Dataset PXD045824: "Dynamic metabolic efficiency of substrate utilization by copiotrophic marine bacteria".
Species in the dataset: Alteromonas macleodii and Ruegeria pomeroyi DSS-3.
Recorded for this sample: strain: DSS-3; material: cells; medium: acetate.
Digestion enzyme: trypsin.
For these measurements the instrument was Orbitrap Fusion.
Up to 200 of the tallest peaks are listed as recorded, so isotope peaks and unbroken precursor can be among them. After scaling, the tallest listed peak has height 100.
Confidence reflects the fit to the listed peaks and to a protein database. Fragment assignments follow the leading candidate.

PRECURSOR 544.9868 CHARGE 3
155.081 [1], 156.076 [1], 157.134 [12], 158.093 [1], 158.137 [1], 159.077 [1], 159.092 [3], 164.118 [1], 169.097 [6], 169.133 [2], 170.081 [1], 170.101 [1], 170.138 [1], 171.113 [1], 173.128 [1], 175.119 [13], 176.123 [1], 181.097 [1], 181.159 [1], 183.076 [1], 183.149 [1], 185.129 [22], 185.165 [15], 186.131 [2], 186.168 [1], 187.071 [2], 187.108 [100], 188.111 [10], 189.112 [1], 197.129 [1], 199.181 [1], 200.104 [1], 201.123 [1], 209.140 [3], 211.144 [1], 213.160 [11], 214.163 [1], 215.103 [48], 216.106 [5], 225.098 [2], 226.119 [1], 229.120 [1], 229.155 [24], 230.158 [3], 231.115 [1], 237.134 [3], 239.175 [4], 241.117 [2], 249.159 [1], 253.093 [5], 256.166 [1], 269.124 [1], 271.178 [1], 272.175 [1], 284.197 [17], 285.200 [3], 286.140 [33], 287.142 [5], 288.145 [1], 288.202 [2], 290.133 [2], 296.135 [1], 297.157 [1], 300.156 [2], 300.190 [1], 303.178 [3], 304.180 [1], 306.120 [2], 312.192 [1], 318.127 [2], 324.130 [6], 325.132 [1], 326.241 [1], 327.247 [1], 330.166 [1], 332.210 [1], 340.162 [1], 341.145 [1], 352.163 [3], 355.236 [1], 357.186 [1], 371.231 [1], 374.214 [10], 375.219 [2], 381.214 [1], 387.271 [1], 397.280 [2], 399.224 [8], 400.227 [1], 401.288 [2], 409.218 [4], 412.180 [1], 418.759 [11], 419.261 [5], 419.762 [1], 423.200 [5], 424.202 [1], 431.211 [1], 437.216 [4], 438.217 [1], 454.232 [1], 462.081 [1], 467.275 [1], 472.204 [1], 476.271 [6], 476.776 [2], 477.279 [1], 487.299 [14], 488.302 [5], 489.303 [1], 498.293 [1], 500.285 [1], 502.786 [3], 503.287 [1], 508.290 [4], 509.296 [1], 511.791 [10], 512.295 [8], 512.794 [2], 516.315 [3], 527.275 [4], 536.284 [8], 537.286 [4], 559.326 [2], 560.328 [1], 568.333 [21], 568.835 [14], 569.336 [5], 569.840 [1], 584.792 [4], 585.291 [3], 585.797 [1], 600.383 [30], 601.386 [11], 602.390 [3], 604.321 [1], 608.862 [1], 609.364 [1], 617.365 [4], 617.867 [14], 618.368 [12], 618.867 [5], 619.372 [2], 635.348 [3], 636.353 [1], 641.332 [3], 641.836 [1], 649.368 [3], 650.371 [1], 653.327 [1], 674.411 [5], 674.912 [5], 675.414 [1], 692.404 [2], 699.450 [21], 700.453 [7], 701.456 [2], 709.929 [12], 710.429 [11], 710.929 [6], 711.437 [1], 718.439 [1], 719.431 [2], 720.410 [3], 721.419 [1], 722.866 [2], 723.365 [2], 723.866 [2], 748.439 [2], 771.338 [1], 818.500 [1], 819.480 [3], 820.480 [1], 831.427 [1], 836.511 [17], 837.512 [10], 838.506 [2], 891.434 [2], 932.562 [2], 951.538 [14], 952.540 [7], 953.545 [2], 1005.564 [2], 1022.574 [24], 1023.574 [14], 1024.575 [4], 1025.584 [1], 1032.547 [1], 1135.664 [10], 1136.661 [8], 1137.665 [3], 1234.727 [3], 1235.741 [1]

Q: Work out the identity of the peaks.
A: 187.108: a2 | 215.103: b2 | 286.140: b3 | 600.383: y5 | 1022.574: y9 | 185.129: internal AL | 568.333: y10++ | 699.450: y6 | 284.197: internal VAL | 836.511: y7 | 185.165: internal LV-CO | 1023.574: y9 isotope | 617.867: y11++ | 951.538: y8 | 568.835: y10++ isotope | 487.299: y4 | 175.119: y1 | 157.134: internal AL-CO | 709.929: y13++ | 618.368: y11++ isotope | 418.759: y7++ | 601.386: y5 isotope | 213.160: internal LV | 710.429: y13++ isotope | 188.111: a2 isotope | 837.512: y7 isotope | 1135.664: y10 | 511.791: y9++ | 374.214: y3 | 512.295: y9++ isotope | 1136.661: y10 isotope | 399.224: b4 | 700.453: y6 isotope | 952.540: y8 isotope | 476.271: y8++ | 324.130: internal ADH | 710.929: y13++ 2nd isotope | 253.093: internal DH | 674.912: y12++ isotope | 674.411: y12++ | 419.261: y7++ isotope | 287.142: b3 isotope | 216.106: b2 isotope | 569.336: y10++ 2nd isotope | 618.867: y11++ 2nd isotope | 423.200: internal ADHV | 488.302: y4 isotope | 437.216: internal IADH | 1024.575: y9 2nd isotope | 285.200: internal VAL isotope | 303.178: y2 | 1137.665: y10 2nd isotope | 209.140: internal HV-CO | 1234.727: y11 | 502.786: y9-H2O++ | 352.163: internal DHV | 602.390: y5 2nd isotope | 237.134: internal HV | 819.480: y7-NH3 | 701.456: y6 2nd isotope | 476.776: y8++ isotope | 375.219: y3 isotope | 187.071: internal AD | 300.156: internal IAD | 512.794: y9++ 2nd isotope | 619.372: y11++ 3rd isotope | 186.131: internal AL isotope | 397.280: internal ALVI | 225.098: internal DH-CO | 953.545: y8 2nd isotope | 559.326: y10-H2O++ | 326.241: internal LVI | 158.093: y1-NH3 | 186.168: internal LV-CO isotope | 357.186: y3-NH3 | 419.762: y7++ 2nd isotope | 1025.584: y9 3rd isotope | 1235.741: y11 isotope | 675.414: y12++ 2nd isotope | 711.437: y13++ 3rd isotope | 400.227: b4 isotope | 214.163: internal LV isotope | 820.480: y7-NH3 isotope | 159.077: internal AD-CO | 608.862: y11-H2O++ | 424.202: internal ADHV isotope | 158.137: internal AL-CO isotope | 498.293: b5 | 609.364: y11-H2O++ isotope | 569.840: y10++ 3rd isotope | 503.287: y9-H2O++ isotope | 176.123: y1 isotope | 438.217: internal IADH isotope | 371.231: a4 | 189.112: a2 2nd isotope | 200.104: internal AQ | 477.279: y8++ 2nd isotope | 489.303: y4 2nd isotope | 304.180: y2 isotope | 325.132: internal ADH isotope | 381.214: b4-H2O | 327.247: internal LVI isotope | 288.145: b3 2nd isotope | 171.113: internal VA

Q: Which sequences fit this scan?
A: DVALVIADHVLLAQR, 99%

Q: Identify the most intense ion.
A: The peak at m/z 187.108 is assigned to a2, which represents the first 2 residues (DV), charge 1+, minus CO.